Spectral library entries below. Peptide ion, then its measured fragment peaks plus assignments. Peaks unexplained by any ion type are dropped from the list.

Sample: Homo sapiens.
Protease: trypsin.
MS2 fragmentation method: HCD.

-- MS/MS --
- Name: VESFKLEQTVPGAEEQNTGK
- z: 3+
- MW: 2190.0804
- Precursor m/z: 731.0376
mass/charge | Int. % | ion
129.0662 | 2.5 | int GA
129.1027 | 6.6 | y1-H2O+
147.1132 | 1.6 | y1+
155.0821 | 5.8 | int PG
187.1080 | 2.6 | y2-NH3+
201.1240 | 17.6 | a2+
226.1184 | 2.5 | int PGA
229.1194 | 21.7 | b2+
355.1606 | 3.0 | int PGAE
506.7386 | 2.0 | y10-H2O++
515.7458 | 70.0 | y10++
522.7732 | 5.4 | b9-H2O++
531.7762 | 2.4 | b9++
547.2858 | 5.4 | y5+
676.3259 | 7.3 | y6+
704.3979 | 2.8 | b6+
805.3704 | 7.5 | y7+
816.4253 | 6.6 | b7-NH3+
817.4258 | 6.7 | b7-NH3+ isotope
833.4387 | 4.9 | b7+
876.4015 | 5.9 | y8+
933.4232 | 15.8 | y9+
961.5044 | 5.9 | b8+
1012.4662 | 3.1 | y10-H2O+
1030.4840 | 100.0 | y10+
1044.5410 | 15.2 | b9-H2O+
1045.5240 | 7.1 | b9-NH3+
1062.5508 | 7.6 | b9+
1143.5934 | 5.2 | b10-H2O+
1161.6174 | 7.7 | b10+
Confidence in the match: confident, 99%